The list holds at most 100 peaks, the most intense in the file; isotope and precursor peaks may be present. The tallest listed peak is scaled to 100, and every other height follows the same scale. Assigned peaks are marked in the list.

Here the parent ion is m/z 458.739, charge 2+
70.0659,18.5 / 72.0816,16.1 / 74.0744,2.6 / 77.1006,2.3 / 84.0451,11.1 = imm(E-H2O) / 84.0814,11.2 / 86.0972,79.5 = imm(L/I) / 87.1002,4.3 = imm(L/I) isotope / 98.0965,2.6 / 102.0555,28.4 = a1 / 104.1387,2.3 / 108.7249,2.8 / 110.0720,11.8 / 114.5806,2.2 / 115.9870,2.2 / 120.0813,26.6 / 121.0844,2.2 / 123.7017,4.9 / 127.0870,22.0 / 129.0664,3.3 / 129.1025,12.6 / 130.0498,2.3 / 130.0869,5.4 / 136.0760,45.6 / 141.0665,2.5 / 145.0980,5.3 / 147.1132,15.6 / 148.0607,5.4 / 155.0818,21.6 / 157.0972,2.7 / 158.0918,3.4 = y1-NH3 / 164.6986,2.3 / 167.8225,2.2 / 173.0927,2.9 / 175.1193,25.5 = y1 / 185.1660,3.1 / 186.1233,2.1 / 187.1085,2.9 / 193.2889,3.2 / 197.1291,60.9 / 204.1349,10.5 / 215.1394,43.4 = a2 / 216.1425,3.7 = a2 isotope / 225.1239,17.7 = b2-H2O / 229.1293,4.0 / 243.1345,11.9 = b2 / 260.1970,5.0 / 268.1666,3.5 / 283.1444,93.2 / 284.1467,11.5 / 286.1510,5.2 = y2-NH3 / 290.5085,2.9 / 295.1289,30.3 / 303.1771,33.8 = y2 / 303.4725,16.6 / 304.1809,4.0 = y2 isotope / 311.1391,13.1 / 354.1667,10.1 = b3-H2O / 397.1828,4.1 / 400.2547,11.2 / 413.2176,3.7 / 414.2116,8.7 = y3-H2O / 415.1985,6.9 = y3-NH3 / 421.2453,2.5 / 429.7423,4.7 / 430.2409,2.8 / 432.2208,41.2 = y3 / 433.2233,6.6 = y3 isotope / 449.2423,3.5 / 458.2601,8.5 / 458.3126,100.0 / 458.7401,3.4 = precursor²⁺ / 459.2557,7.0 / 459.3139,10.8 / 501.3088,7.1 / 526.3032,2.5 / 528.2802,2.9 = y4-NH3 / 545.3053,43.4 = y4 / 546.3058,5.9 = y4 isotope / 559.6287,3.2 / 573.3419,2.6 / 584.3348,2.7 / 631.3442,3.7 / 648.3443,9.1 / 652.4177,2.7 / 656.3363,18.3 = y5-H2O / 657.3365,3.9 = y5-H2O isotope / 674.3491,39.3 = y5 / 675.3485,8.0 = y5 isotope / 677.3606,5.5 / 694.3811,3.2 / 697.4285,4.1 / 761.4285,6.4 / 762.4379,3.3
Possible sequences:
1. ELEIEQR (99%)
Modifications: none
Chemical formula: C38H65N11O15
Calculated monoisotopic mass: 915.4662 Da
Matched intensity: 39%
Backbone bonds with an ion: 5 of 6
Source protein: Eukaryotic initiation factor 4B (eIF4B, Q7PLL3)
Residues: 327-333
Species: Drosophila melanogaster
Stretches of unproven order: E1-L2

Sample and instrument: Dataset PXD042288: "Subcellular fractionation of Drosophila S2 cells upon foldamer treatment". Organism(s): Drosophila melanogaster. Sample details: material: cultured cells; medium: Schneider's Drosophila medium; time: 48 h. The digest was prepared with trypsin. Spectra from Q Exactive HF, fragmentation method HCD.